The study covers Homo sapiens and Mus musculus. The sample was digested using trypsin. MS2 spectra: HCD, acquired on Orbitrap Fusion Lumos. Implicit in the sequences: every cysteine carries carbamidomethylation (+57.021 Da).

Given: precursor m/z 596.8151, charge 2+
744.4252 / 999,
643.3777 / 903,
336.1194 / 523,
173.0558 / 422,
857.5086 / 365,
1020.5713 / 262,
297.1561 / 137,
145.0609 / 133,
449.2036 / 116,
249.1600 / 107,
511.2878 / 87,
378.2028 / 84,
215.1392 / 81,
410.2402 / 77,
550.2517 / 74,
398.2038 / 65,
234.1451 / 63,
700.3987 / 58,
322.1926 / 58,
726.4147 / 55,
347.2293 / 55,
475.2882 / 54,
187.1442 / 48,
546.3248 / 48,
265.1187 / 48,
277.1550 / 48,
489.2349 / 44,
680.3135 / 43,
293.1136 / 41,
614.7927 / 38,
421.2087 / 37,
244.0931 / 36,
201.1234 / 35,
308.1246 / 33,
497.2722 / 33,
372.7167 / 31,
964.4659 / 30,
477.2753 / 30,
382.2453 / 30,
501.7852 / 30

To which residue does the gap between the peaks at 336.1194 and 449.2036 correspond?
That is a gap of 113.0842, so it matches leucine or isoleucine (L/I) (residue mass 113.0841).

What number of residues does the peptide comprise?
10 residues long.

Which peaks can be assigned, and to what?
234.1451: y2 +SK; 347.2293: y3 +I; 475.2882: y4 +Q; 546.3248: y5 +A; 643.3777: y6 +P; 322.1926: y6++; 744.4252: y7 +T; 372.7167: y7++; 857.5086: y8 +I; 1020.5713: y9 +Y; 173.0558: b1 +[+43.0058]-E; 336.1194: b2 +Y; 449.2036: b3 +I; 550.2517: b4 +T; 726.4147: y7-H2O; 501.7852: y9-H2O++; 145.0609: a1; 308.1246: a2; 421.2087: a3; 187.1442: internal IT-CO; 201.1234: internal IS; 215.1392: internal IT; 249.1600: internal YI-CO; 277.1550: internal YI; 297.1561: internal PAQ; 378.2028: internal YIT; 398.2038: internal TPAQ; 410.2402: internal PAQI; 497.2722: internal PAQIS

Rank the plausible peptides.
[+43.0058]-EYITPAQISK
Assignment confidence: good, 90%

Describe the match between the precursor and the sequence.
Error +1.8 ppm vs. calculated m/z 596.8141.

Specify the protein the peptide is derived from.
E3 UFM1-protein ligase 1 (UFL1, O94874, Homo sapiens), residues 55 to 64 (other genes whose proteins hold it: 1).

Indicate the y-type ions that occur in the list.
y2, y3, y4, y5, y6, y7, y8 and y9.

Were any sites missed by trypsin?
Count: 0.